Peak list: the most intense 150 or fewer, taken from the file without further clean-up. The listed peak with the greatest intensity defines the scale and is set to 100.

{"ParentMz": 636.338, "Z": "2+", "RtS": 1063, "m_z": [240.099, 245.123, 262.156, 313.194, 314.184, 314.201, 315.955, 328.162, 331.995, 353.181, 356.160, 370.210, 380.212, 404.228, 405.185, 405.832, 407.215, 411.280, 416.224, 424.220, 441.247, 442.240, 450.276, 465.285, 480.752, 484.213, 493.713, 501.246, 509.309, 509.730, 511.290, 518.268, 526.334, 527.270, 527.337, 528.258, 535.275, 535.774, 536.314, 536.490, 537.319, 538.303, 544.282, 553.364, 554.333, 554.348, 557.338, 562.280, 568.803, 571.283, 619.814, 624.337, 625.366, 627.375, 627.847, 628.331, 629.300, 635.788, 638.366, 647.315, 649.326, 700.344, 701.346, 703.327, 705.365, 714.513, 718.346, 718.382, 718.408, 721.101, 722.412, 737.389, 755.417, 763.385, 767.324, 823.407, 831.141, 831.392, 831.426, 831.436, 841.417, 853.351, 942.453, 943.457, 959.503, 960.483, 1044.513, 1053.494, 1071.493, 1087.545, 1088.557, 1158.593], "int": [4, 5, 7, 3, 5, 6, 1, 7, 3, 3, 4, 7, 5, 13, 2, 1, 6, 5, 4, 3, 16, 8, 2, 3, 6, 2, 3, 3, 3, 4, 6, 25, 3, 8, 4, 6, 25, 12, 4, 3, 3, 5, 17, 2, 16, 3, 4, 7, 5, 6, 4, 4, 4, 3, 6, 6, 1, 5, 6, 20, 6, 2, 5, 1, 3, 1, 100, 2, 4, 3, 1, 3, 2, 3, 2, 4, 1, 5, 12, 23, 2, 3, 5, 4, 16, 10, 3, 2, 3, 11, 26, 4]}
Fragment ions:
262.156: y2+ +SR
404.228: y4+ +AA
518.268: y5+ +N
647.315: y6+ +E
718.346: y7+ +A
831.436: y8+ +L
416.224: y8++
959.503: y9+ +Q
1087.545: y10+ +Q
544.282: y10++
1158.593: y11+ +A
313.194: b3+ +LAQ
441.247: b4+ +Q
554.333: b5+ +L
625.366: b6+ +A
245.123: y2-NH3+
501.246: y5-NH3+
629.300: y6-H2O+
700.344: y7-H2O+
407.215: y8-H2O++
942.453: y9-NH3+
535.275: y10-H2O++
571.283: y11-NH3++
424.220: b4-NH3+
536.314: b5-H2O+
737.389: b7-NH3+
526.334: a5+
328.162: int AQQ
370.210: int QQL
535.774: y10-H2O++ 13C
943.457: y9-NH3+ 13C
Sequence: LAQQLAENAASR
Reliability: high, 99%
Mods: none
Formula: C52H90N18O19
Theoretical neutral mass: 1270.6630 Da
Bond coverage: 9 of 11
Measured neutral mass: 1270.661 Da
Order taken from the database: S11-R12

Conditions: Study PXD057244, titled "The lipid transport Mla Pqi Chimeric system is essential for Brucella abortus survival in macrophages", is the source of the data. The sample was obtained from Brucella abortus. Proteins were proteolysed with trypsin. Acquisition was done on timsTOF Pro.